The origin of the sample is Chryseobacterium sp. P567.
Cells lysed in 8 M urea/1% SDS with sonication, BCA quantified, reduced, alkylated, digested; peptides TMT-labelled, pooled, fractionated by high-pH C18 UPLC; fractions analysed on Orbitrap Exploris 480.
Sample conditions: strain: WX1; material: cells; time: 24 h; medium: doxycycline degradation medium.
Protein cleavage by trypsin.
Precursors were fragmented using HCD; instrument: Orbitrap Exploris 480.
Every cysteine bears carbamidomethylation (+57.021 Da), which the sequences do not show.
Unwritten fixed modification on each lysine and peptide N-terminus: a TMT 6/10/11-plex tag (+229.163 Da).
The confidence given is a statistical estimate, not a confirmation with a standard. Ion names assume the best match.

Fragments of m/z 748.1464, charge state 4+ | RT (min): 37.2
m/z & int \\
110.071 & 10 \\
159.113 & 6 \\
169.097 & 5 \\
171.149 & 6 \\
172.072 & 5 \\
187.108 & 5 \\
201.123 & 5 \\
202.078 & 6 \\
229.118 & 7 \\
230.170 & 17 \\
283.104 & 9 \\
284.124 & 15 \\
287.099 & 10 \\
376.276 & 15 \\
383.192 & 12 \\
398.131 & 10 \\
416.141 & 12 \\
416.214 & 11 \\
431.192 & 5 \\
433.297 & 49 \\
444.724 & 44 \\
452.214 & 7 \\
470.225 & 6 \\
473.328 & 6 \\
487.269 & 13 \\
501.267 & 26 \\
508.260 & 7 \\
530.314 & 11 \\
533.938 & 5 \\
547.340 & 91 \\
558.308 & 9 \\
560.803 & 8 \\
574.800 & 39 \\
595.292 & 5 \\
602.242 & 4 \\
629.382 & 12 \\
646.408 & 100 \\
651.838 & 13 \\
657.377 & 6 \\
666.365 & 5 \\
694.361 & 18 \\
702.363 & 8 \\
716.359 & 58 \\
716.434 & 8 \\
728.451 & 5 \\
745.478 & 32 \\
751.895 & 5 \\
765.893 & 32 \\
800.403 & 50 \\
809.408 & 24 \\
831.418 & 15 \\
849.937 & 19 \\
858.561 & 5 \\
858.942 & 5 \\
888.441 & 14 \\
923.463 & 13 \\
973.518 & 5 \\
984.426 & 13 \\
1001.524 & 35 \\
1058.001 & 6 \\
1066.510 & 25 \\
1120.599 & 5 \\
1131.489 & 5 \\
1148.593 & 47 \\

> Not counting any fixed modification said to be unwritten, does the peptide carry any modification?
None.

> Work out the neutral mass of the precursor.
That works out to 2988.556 Da: (m/z − 1.00728) × 4.

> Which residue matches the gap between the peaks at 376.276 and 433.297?
The separation is 57.021, consistent with glycine (G) at residue mass 57.021.

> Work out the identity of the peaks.
376.276 = y1 +K, 433.297 = y2 +G, 547.340 = y3 +N, 646.408 = y4 +V, 745.478 = y5 +V, 858.561 = y6 +L, 508.260 = b2 +YD, 595.292 = b3 +S, 694.361 = b4 +V, 831.418 = b5 +H, 416.214 = b5++, 888.441 = b6 +G, 444.724 = b6++, 1001.524 = b7 +I, 501.267 = b7++, 1148.593 = b8 +F, 574.800 = b8++, 651.838 = b10++ +PG, 716.359 = b11++ +E, 765.893 = b12++ +V, 809.408 = b13++ +S, 858.942 = b14++ +V, 923.463 = b15++ +E, 1066.510 = b18++ +GND, 530.314 = y3-NH3, 629.382 = y4-NH3, 728.451 = y5-NH3, 800.403 = b13-H2O++, 849.937 = b14-H2O++, 1058.001 = b18-NH3++, 666.365 = a4, 1120.599 = a8, 159.113 = internal SV-CO, 169.097 = internal SV-H2O, 172.072 = internal GN, 187.108 = internal SV, 201.123 = internal EV-CO, 229.118 = internal EV, 284.124 = internal PGE, 287.099 = internal GND, 383.192 = internal PGEV, 416.141 = internal EGND, 431.192 = internal FPGE, 470.225 = internal PGEVS, 110.071 = imm H, 230.170 = intact tag

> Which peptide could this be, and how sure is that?
YDSVHGIFPGEVSVEGNDLVVNGK
Match confidence: confident